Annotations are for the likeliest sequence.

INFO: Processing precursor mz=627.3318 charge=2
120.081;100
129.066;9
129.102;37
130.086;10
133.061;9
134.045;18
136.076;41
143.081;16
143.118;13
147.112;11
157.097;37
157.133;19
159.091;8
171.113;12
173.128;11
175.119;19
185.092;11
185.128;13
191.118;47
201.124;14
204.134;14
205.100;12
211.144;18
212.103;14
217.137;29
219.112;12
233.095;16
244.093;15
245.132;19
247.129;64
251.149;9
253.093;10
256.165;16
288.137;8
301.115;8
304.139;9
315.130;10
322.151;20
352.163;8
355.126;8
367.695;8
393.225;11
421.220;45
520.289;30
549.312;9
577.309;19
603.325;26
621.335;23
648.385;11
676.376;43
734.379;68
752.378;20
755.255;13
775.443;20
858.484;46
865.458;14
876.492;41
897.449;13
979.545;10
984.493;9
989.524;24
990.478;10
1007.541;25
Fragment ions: 134.045 y1, 247.129 y2, 143.081 b2, 256.165 b3, 577.309 b6, 676.376 b7, 775.443 b8, 876.492 b9, 1007.541 b10, 858.484 b9-18, 989.524 b10-18, 549.312 a6, 648.385 a7, 304.139 internal PSH-18, 322.151 internal PSH, 421.220 internal PSHV, 520.289 internal PSHVV, 621.335 internal PSHVVT
What it could be: {"AALPSHVVTMLD": "confident, 99%"}
PTMs: none
Calculated mass: 1252.6486 Da
Share of listed intensity explained: 37%
Bonds covered: 8 of 11
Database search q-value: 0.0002

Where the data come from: Sample species: Mus musculus. Recorded for this sample: material: kidney mitochondrial membranes; genotype: wild type; health: healthy; time: age 4-5 weeks. The enzyme used for digestion was trypsin. Run on Q Exactive HF, fragmented with HCD.